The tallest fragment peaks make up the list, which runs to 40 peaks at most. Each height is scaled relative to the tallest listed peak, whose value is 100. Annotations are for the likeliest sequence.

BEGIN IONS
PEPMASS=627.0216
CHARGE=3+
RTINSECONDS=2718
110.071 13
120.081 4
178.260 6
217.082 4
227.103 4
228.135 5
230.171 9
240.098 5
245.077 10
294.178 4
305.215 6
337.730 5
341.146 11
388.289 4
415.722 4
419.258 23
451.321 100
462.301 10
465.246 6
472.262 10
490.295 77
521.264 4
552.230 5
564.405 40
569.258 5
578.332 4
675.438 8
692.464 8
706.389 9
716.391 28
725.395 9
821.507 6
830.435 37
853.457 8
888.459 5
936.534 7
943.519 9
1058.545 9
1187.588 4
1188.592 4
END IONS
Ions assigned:
* 451.321 = y1 +K[+304.2071]
* 564.405 = y2 +I
* 692.464 = y3 +Q
* 821.507 = y4 +E
* 936.534 = y5 +D
* 419.258 = b1 +[+304.2071]-N
* 490.295 = b2 +A
* 716.391 = b4 +PE
* 830.435 = b5 +N
* 943.519 = b6 +L
* 1058.545 = b7 +D
* 1187.588 = b8 +E
* 675.438 = y3-NH3
* 462.301 = a2
* 217.082 = int. DE-CO
* 227.103 = int. PE
* 228.135 = int. NL
* 245.077 = int. DE
* 341.146 = int. PEN
* 569.258 = int. PENLD
* 305.215 = tag ion
* 1188.592 = b8 M+1
Best candidate: [+304.2071]-NAPENLDEQIK[+304.2071] - confident
Cleavages seen: 9 of 10
Further peaks fit a co-eluting peptide: [+304.2071]-C[+57.0215]IQFHYGGC[+57.0215]K[+304.2071], 3+, precursor 626.66. Ions: b2 578.332, b3 706.389, y4 725.395, b4 853.457, y5 888.459

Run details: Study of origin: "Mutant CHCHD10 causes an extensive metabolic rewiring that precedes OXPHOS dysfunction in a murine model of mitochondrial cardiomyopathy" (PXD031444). Sample: Mus musculus. Recorded for this sample: material: heart. Enzyme used for proteolysis: trypsin. The mass spectrometer used was Orbitrap Fusion Lumos, with HCD as the fragmentation method.